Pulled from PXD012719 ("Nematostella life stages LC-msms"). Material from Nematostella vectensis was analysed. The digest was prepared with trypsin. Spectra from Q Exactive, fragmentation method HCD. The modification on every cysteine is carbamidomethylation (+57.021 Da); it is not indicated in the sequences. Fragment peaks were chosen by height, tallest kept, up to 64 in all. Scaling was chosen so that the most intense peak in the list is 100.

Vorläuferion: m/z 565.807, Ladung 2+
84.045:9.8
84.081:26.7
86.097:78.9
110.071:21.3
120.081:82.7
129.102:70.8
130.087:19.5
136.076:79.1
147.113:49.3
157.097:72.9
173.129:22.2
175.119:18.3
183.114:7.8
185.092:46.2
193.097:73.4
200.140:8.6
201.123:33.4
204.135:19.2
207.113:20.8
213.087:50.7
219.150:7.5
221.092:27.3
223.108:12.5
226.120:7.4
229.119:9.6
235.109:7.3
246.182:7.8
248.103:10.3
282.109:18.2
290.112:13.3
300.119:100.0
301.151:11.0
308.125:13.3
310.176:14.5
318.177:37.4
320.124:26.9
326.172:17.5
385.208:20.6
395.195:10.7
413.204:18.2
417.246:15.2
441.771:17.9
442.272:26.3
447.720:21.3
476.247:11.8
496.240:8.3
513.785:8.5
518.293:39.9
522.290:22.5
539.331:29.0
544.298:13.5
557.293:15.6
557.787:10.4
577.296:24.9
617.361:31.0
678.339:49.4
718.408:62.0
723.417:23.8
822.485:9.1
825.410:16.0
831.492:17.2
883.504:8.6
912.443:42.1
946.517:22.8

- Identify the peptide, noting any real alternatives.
  SPDLTVTVNGK
Estimated probability: 99%
Other possibilities: none

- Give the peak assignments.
  immonium K-NH3 (84.081) | immonium L/I (86.097) | y1-H2O (129.102) | y1-NH3 (130.087) | y1 (147.113) | a2 (157.097) | int(TV-CO) (173.129) | int(TV-H2O) (183.114) | b2 (185.092) | int(TV) (201.123) | y2 (204.135) | int(PD) (213.087) | int(DL) (229.119) | b3-H2O (282.109) | b3 (300.119) | y3-NH3 (301.151) | y3 (318.177) | int(PDL) (326.172) | a4 (385.208) | b4-H2O (395.195) | b4 (413.204) | y4 (417.246) | b5-H2O (496.240) | y5 (518.293) | y10(2+) (522.290) | precursor-NH3(2+) (557.293) | y6 (617.361) | y7 (718.408) | y8 (831.492) | y9 (946.517)

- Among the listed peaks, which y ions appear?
  y1, y2, y3, y4, y5, y6, y7, y8, y9 and y10.